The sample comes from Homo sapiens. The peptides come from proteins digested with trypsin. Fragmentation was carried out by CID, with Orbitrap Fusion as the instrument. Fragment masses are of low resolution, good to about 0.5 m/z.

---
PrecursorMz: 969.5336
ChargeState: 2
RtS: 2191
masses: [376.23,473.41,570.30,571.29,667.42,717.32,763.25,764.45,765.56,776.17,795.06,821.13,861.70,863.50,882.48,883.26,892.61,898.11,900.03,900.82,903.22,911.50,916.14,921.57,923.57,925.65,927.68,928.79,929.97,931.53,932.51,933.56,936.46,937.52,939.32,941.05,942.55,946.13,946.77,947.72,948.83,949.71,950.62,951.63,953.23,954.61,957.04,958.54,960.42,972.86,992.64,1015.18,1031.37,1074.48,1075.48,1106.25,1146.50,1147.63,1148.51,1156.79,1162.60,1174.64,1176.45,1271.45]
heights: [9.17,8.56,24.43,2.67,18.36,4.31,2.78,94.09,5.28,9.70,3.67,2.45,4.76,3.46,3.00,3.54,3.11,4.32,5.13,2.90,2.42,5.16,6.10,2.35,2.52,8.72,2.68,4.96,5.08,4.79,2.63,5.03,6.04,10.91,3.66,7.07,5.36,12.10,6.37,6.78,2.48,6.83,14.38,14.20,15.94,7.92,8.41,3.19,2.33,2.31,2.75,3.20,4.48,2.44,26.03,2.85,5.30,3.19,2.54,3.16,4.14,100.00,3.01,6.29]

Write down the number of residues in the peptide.
14 residues.

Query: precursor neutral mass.
Applying (m/z − 1.00728) × 2 yields 1937.053 Da.

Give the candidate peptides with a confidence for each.
[TMT6plex]-ESSGGEK[Acetyl]EVPPPPK[TMT6plex] (99%)

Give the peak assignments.
376.23 -> y1, 473.41 -> y2, 570.30 -> y3, 571.29 -> y3 isotope, 667.42 -> y4, 764.45 -> y5, 765.56 -> y5 isotope, 776.17 -> b6, 863.50 -> y6, 946.13 -> b7, 992.64 -> y7, 1075.48 -> b8, 1162.60 -> y8, 1174.64 -> b9, 1271.45 -> b10

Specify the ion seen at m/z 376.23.
What appears at m/z 376.23 is y1, namely the last residue (K), charge 1+.

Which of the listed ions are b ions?
b6, b7, b8, b9 and b10.

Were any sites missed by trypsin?
Missed sites: 0.

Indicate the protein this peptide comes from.
Protein SON (SON, P18583), residues 1700 to 1713.